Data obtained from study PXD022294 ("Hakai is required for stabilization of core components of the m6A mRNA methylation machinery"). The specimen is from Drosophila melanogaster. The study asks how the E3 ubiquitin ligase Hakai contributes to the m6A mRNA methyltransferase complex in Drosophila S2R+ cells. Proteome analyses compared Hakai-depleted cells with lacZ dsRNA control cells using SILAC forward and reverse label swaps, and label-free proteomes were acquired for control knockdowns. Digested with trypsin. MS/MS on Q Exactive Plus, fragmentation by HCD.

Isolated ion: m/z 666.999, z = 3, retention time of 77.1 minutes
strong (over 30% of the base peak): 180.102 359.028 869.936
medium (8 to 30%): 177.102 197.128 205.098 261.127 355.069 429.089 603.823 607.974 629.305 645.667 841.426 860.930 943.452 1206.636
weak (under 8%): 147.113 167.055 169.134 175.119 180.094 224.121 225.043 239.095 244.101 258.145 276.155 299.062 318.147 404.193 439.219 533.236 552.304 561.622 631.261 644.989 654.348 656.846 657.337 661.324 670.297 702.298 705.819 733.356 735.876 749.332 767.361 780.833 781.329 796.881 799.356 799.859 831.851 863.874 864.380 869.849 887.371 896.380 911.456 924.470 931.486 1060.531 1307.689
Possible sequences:
1. IM[Oxidation]GPNYTPGKKEDLYEK	firm, 99%
Formula: C89H139N21O29S | Theoretical neutral mass: 1997.9768 Da | Matched intensity: 46% | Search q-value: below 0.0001 | From protein: Eukaryotic translation elongation factor 2 (eEF2, P13060) | Residues: 415-431 | Measured neutral mass: 1997.975 Da
Peak annotations: y1 = 147.113, y2 = 276.155, y3 = 439.219, y4 = 552.304, y7 = 924.470, y10 = 1206.636, y10^2 = 603.823, y11 = 1307.689, y11^2 = 654.348, y12^2 = 735.876, y14^2 = 841.426, y15^2 = 869.936, y16^2 = 943.452, y16^3 = 629.305, b2 = 261.127, b3 = 318.147, y2-H2O = 258.145, y15-H2O^2 = 860.930, y16-CH4SO^2 = 911.456, b2-CH4SO = 197.128, precursor-CH4SO^3 = 645.667, precursor-NH3^3 = 661.324